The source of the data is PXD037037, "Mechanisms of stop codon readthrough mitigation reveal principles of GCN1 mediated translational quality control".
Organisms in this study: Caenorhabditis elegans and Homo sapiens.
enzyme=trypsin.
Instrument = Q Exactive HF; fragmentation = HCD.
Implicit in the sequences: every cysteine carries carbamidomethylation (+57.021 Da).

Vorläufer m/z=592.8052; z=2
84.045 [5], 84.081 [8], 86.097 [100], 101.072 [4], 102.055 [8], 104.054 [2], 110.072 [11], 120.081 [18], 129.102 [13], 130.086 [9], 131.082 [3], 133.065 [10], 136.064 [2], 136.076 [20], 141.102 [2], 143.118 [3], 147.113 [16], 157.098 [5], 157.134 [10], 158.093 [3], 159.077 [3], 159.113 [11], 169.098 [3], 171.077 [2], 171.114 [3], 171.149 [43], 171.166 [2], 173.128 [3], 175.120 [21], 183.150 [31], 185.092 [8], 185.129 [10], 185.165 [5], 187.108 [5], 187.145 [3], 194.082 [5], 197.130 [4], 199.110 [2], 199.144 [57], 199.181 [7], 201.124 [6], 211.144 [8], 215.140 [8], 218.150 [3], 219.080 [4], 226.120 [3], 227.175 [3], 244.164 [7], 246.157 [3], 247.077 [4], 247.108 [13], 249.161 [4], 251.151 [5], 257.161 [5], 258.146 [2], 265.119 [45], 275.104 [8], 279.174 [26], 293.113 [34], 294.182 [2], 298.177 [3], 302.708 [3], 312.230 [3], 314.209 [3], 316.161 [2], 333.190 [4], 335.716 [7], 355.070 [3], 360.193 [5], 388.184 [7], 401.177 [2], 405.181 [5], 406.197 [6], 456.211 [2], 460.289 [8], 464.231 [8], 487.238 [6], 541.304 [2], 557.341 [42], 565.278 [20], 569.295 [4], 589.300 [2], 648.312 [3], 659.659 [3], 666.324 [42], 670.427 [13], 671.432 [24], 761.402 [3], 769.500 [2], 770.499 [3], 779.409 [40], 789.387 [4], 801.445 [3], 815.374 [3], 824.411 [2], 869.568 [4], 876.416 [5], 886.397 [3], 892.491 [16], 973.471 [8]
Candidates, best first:
#1 EYILTTMSAR [high, 99%]
Chemical formula: C51H85N13O17S
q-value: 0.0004
Protein match: Piwi domain-containing protein (csr-1, H2KZD5)
Organism: Caenorhabditis elegans
Order not fixed by the main ion series: E1-Y2
Marked peaks:
175.120: y1
246.157: y2
333.190: y3
464.231: y4
565.278: y5
666.324: y6
779.409: y7
892.491: y8
293.113: b2
406.197: b3
158.093: y1-NH3
316.161: y3-NH3
648.312: y6-H2O
761.402: y7-H2O
275.104: b2-H2O
388.184: b3-H2O
102.055: a1
265.119: a2
84.045: immonium E-H2O
86.097: immonium L/I
104.054: immonium M
136.076: immonium Y